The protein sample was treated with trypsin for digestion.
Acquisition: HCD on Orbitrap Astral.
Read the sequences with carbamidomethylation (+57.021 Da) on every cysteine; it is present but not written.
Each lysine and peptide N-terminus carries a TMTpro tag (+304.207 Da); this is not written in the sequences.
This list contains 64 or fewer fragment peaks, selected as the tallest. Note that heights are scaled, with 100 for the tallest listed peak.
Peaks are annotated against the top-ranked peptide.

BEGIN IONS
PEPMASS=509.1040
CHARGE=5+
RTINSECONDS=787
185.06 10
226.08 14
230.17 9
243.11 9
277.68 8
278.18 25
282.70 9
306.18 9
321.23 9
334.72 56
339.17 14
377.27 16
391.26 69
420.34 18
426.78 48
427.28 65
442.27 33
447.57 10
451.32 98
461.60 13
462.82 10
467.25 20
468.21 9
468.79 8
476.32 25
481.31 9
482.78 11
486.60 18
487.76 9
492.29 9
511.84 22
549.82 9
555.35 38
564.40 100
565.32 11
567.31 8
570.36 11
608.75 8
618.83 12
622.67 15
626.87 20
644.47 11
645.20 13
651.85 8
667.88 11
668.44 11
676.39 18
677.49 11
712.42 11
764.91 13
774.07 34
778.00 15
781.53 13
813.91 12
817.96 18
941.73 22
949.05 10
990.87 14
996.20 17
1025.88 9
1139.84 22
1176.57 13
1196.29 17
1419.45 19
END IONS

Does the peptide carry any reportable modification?
The answer is no.

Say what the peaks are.
ion	m/z
y1	451.32
y2	564.40
y2++	282.70
y3	677.49
b1	442.27
b2	555.35
b2++	278.18
b3	668.44
b3++	334.72
b4	781.53
b4++	391.26
b5++	426.78
b6++	476.32
b7++	511.84
int NQ	243.11

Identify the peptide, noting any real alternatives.
HILLAVANDEELNQLLK 0.99

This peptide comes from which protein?
Core histone macro-H2A.2 (MACROH2A2, Q9P0M6), residues 80 to 96 (other genes whose proteins hold it: 1).

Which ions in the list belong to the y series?
y1, y2 and y3.